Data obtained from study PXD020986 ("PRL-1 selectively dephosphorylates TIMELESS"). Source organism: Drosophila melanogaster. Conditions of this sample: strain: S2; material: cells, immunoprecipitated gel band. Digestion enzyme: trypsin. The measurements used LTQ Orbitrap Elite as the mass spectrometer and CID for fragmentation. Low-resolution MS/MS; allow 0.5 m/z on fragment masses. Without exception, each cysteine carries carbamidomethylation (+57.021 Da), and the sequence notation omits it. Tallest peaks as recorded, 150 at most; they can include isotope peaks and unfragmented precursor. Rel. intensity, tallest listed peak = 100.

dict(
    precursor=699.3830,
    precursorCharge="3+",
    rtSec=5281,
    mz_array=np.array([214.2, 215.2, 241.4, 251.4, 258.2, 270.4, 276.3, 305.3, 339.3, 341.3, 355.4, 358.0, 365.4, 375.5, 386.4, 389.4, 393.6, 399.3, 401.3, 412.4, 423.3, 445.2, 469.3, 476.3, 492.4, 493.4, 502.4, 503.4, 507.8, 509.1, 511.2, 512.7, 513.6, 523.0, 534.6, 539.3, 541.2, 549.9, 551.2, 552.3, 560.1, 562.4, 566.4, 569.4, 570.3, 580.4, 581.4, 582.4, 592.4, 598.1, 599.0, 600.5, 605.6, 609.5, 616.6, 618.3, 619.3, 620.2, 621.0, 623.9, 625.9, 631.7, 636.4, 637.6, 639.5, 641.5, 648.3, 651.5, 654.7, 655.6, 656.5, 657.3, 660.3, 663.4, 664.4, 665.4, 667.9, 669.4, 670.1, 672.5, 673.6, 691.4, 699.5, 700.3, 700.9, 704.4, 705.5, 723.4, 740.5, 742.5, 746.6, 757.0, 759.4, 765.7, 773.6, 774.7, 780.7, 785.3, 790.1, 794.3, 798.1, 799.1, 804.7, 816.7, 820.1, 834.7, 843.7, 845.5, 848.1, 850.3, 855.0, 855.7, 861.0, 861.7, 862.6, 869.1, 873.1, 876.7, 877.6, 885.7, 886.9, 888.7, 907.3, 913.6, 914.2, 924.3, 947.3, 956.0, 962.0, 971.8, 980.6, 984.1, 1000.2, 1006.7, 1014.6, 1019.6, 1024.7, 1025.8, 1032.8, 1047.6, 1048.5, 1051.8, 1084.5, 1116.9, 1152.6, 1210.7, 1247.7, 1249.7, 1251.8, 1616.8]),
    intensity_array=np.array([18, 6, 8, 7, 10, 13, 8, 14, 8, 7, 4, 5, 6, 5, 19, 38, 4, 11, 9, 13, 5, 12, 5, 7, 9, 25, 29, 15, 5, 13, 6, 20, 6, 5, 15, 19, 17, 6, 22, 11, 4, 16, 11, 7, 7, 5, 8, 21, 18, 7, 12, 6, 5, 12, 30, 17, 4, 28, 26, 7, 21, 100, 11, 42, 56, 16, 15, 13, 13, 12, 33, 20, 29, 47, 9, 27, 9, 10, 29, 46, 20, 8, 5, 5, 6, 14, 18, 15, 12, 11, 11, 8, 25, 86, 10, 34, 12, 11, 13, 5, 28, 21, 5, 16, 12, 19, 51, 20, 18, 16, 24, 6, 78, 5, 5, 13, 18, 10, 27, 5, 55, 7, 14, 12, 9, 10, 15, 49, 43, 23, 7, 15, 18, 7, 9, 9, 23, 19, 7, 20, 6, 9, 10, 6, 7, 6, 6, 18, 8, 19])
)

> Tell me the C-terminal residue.
Arginine, R.

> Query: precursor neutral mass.
Evaluating 3 × (m/z − 1.00728) gives 2095.127 Da.

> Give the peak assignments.
276.3  y2
341.3  b4
389.4  y3
412.4  b5
502.4  y4
562.4  b7-H2O
580.4  b7
639.5  y11++
672.5  y6
673.6  y6 iso1
759.4  y14++
773.6  y7
798.1  b17++
886.9  y8
907.3  y18++
956.0  y19++
1032.8  y9-NH3
1047.6  b12
1048.5  b12 iso1
1210.7  b13

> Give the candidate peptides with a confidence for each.
1. GEPGAPAPAALDYLTGILITR	98%

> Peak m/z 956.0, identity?
m/z: 956.0 | Ion: y19++ | Description: the last 19 residues (PGAPAPAALDYLTGILITR), charge 2+